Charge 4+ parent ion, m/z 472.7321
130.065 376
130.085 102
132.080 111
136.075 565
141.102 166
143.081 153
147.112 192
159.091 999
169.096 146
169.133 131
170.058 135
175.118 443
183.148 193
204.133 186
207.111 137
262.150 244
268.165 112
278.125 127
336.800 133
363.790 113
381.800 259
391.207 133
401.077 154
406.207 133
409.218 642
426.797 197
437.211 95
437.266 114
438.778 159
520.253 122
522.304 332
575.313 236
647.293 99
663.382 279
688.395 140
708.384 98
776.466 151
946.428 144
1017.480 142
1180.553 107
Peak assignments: 136.075: Imm-Y | 159.091: Imm-W | 175.118: y1+ | 262.150: y2+ | 391.207: y3-H2O+ | 409.218: y3+ | 520.253: y8-H2O++ | 522.304: y4+ | 647.293: b6+ | 708.384: y5+ | 946.428: b9+ | 1017.480: b10+ | 1180.553: b11+
Best match: ASDVHHAIDAYWLFSR, 99%
Mods: none
Matched intensity: 48%
Backbone bonds with an ion: 8 of 15
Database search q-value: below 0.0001
Protein: 4-hydroxy-3-methylbut-2-en-1-yl diphosphate synthase (flavodoxin) (ispG, A0A0K2G879)
Protein positions: 177-192
Precursor neutral mass: 1886.899 Da
Stretches of unproven order: A1-H6, A7-D9

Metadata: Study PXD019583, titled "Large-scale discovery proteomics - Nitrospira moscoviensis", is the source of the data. Material from Nitrospira moscoviensis was analysed. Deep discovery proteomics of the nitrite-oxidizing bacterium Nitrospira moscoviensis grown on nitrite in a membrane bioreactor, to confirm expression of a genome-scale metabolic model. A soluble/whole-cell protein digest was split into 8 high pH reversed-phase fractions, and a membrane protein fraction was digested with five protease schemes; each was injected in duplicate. For digestion, trypsin was used. The mass spectrometer was Q Exactive.